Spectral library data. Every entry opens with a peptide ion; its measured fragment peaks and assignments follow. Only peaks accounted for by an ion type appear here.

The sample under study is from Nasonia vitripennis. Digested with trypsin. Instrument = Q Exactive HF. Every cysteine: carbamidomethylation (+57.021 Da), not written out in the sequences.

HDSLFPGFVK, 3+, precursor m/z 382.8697
- 84.081 | 19 "immonium K-NH3"
- 86.097 | 61 "immonium L/I"
- 88.040 | 3 "immonium D"
- 110.071 | 16 "immonium H"
- 120.081 | 100 "immonium F"
- 129.102 | 25 "y1-H2O"
- 130.086 | 9 "y1-NH3"
- 147.112 | 16 "y1"
- 155.081 | 3 "int(PG)"
- 173.128 | 8 "int(SL-CO)"
- 201.123 | 3 "int(SL)"
- 246.180 | 6 "y2"
- 253.093 | 9 "b2"
- 274.164 | 8 "y5(2+)"
- 302.148 | 10 "int(FPG)"
- 340.124 | 8 "b3"
- 425.214 | 2 "a4"
- 435.198 | 9 "b4-H2O"
- 450.268 | 4 "y4"
- 453.208 | 17 "b4"
- 547.321 | 17 "y5"
Confidence: confident

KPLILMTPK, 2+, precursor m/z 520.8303
- 84.081 | 100 "immonium K-NH3"
- 86.097 | 24 "immonium L/I"
- 101.108 | 12 "a1"
- 104.053 | 1 "immonium M"
- 129.102 | 52 "y1-H2O"
- 130.086 | 5 "y1-NH3"
- 147.113 | 14 "y1"
- 183.149 | 15 "int(PL-CO)"
- 208.144 | 1 "b2-H2O"
- 209.128 | 4 "b2-NH3"
- 211.144 | 17 "int(PL)"
- 226.154 | 19 "b2"
- 244.165 | 41 "y2"
- 321.228 | 7 "b3-H2O"
- 324.226 | 10 "int(PLI)"
- 339.239 | 4 "b3"
- 345.213 | 10 "y3"
- 437.311 | 5 "int(PLIL)"
- 447.775 | 3 "b8(2+)"
- 452.320 | 4 "b4"
- 456.781 | 14 "y8(2+)"
- 458.239 | 3 "y4-H2O"
- 476.251 | 3 "y4"
- 511.825 | 15 "parent-H2O(2+)"
- 565.401 | 2 "b5"
- 568.350 | 3 "int(PLILM)"
- 571.324 | 3 "y5-H2O"
- 589.337 | 11 "y5"
- 669.400 | 8 "int(PLILMT)"
- 684.416 | 2 "y6-H2O"
- 696.449 | 4 "b6"
- 702.420 | 20 "y6"
- 779.477 | 3 "b7-H2O"
- 797.497 | 12 "b7"
- 815.503 | 16 "y7"
- 894.551 | 6 "b8"
- 912.557 | 37 "y8"
Confidence: confident

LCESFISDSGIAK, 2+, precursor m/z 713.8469
- 102.055 | 21 "immonium E"
- 120.081 | 53 "immonium F"
- 129.102 | 100 "y1-H2O"
- 130.086 | 34 "y1-NH3"
- 147.113 | 37 "y1"
- 200.140 | 12 "y2-H2O"
- 201.124 | 29 "y2-NH3"
- 274.122 | 36 "b2"
- 475.289 | 10 "y5"
- 677.342 | 43 "y7"
- 790.433 | 31 "y8"
- 937.503 | 22 "y9"
- 1024.520 | 39 "y10"
- 1136.555 | 10 "y11-NH3"
- 1153.580 | 49 "y11"
Confidence: confident

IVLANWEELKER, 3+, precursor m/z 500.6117
- 157.133 | 18 "int(LA-CO)"
- 159.091 | 15 "immonium W"
- 175.118 | 27 "y1"
- 185.128 | 16 "int(LA)"
- 185.164 | 100 "a2"
- 213.159 | 44 "b2"
- 215.138 | 6 "int(EL-CO)"
- 243.133 | 5 "int(EL)"
- 299.170 | 17 "int(LAN)"
- 304.161 | 8 "y2"
- 398.238 | 10 "int(VLAN)"
- 432.256 | 9 "y3"
- 495.255 | 10 "y7(2+)"
- 543.759 | 7 "y8-NH3(2+)"
- 545.340 | 11 "y4"
- 552.275 | 27 "y8(2+)"
- 587.794 | 32 "y9(2+)"
- 635.828 | 5 "y10-NH3(2+)"
- 644.336 | 41 "y10(2+)"
- 674.381 | 20 "y5"
- 693.869 | 8 "y11(2+)"
- 803.422 | 35 "y6"
- 989.504 | 21 "y7"
- 1103.546 | 15 "y8"
- 1174.586 | 9 "y9"
Confidence: confident

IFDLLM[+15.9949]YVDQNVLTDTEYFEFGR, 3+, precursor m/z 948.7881
- 215.139 | 5 "int(LT)"
- 217.082 | 6 "int(TD)"
- 232.140 | 15 "y2"
- 233.165 | 16 "a2"
- 244.092 | 10 "int(DQ)"
- 261.159 | 9 "b2"
- 358.135 | 13 "int(DQN)"
- 376.186 | 37 "b3"
- 379.208 | 25 "y3"
- 457.202 | 13 "int(VDQN)"
- 461.274 | 9 "a4"
- 489.273 | 19 "b4"
- 508.250 | 22 "y4"
- 602.355 | 14 "b5"
- 655.318 | 38 "y5"
- 749.390 | 21 "b6"
- 818.380 | 68 "y6"
- 912.453 | 15 "b7"
- 1011.527 | 31 "b8"
- 1048.471 | 44 "y8"
- 1145.482 | 6 "y9-H2O"
- 1163.496 | 48 "y9"
- 1246.534 | 14 "y10-H2O"
- 1254.612 | 9 "b10"
- 1264.545 | 100 "y10"
- 1359.619 | 15 "y11-H2O"
- 1368.650 | 15 "b11"
- 1377.629 | 83 "y11"
- 1467.718 | 11 "b12"
- 1476.704 | 8 "y12"
Confidence: confident

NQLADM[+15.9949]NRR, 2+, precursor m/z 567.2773
- 86.097 | 1 "immonium L/I"
- 112.088 | 1 "immonium R-NH3"
- 175.119 | 6 "y1"
- 226.084 | 3 "b2-NH3"
- 243.108 | 11 "b2"
- 264.655 | 3 "y4-CH4SO(2+)"
- 296.651 | 5 "y4(2+)"
- 356.193 | 3 "b3"
- 510.262 | 3 "y8(2+)"
- 528.296 | 3 "y4-CH4SO"
- 535.277 | 100 "parent-CH4SO(2+)"
- 542.256 | 2 "b5"
- 558.278 | 3 "parent-H2O(2+)"
- 558.767 | 6 "parent-NH3(2+)"
- 592.295 | 2 "y4"
- 761.330 | 3 "y6-NH3"
- 873.429 | 2 "y7-H2O"
- 874.424 | 3 "y7-NH3"
Confidence: confident